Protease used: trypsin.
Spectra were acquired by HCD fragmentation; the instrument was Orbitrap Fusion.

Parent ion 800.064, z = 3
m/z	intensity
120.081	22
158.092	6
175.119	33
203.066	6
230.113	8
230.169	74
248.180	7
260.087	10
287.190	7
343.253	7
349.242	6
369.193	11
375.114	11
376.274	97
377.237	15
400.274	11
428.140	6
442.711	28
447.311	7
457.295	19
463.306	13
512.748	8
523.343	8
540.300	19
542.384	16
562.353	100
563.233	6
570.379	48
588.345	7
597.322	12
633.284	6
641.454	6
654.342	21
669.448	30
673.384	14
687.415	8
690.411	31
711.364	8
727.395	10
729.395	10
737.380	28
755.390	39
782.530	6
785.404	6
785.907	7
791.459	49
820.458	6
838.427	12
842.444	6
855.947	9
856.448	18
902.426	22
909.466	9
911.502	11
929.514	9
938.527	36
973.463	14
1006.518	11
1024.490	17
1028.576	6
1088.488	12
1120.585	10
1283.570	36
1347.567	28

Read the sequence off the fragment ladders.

Converting the precursor at m/z 800.064 (3+) to neutral mass gives 2397.170 Da.

The y ions, taken from the C-terminus, build up from water plus a proton (19.018):
y1 376.274: +357.256 = K(+229.16)
y2 562.353: +186.079 = W
y3 690.411: +128.058 = Q
y4 791.459: +101.048 = T
y5 938.527: +147.068 = F
The gap from the last y ion to the whole peptide (MH+) is 1459.65, which corresponds to a gap, left open

Beginning at a proton (1.007), read the b ions from the N-terminus:
b1 377.237: +376.230 = F with the terminal +229.16
b2 540.300: +163.063 = Y
b3 597.322: +57.022 = G
b4 654.342: +57.020 = G
b5 755.390: +101.048 = T
b6 902.426: +147.036 = M(+15.99)
b7 973.463: +71.037 = A
b8 1088.488: +115.025 = D
b 1347.567: +259.079 = a gap, left open

From b 1347.567, y 938.527 and the neutral mass: 113.09 = L/I

Sequence with mass gaps: (tmt)-FYGGTM(ox)AD<gap 259.079>LFTQWK(tmt). L is written for L/I.

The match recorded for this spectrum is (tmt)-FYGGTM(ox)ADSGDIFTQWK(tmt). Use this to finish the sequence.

SGD accounts for the 259.079 gap (calc. 259.080).
The whole peptide comes to 2397.172 Da, against 2397.170 measured.

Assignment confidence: very high, 99%
Ion assignments: y2 (562.353); y1 (376.274); whole tag (230.169); y4 (791.459); b5 (755.390); y5 (938.527); b11-CH4SO (1283.570); y3 (690.411); b11 (1347.567); b5-H2O (737.380); b6 (902.426); imm F (120.081); b4 (654.342); b2 (540.300); b8-CH4SO (1024.490); b1 (377.237); y3-NH3 (673.384); b7 (973.463); b6-CH4SO (838.427); b3 (597.322); b8 (1088.488); internal-DSGD (375.114); a5 (727.395); internal-DSG (260.087); b7-CH4SO (909.466); internal-TQ (230.113); a1 (349.242); internal-DS (203.066)